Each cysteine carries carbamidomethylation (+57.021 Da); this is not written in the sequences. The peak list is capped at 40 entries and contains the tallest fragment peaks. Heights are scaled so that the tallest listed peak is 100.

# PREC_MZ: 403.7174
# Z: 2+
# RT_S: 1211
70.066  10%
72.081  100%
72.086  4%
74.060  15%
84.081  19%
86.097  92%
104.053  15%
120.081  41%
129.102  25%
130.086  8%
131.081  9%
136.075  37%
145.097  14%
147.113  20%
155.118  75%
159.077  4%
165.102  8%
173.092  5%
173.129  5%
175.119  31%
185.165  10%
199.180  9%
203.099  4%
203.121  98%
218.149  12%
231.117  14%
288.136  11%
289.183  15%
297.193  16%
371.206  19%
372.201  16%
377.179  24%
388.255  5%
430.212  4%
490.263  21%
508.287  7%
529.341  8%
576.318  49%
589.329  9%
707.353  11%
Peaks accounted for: 147.11 is y1 +K, 218.15 is y2 +A, 289.18 is y3 +A, 388.26 is y4 +V, 576.32 is y6 +GM, 707.35 is y7 +M, 231.12 is b2 +VM, 288.14 is b3 +G, 129.10 is y1-H2O, 130.09 is y1-NH3, 203.12 is a2, 72.08 is imm V, 84.08 is imm K-NH3, 104.05 is imm M
Putative IDs:
* VMGMVAAK [99%]
Mods: none; Mass error: +1.5 ppm; Bond coverage: 7 of 7; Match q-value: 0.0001; Source protein: Fatty acid synthase (PSYICH_LOCUS15116, A0A9P0DBQ1); Location: 1504-1511; Residues the ladder does not order: none

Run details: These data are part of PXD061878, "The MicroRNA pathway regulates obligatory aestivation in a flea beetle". In terms of species, the sample is from Psylliodes chrysocephalus. enzyme=trypsin. Recorded with HCD fragmentation (instrument: Q Exactive).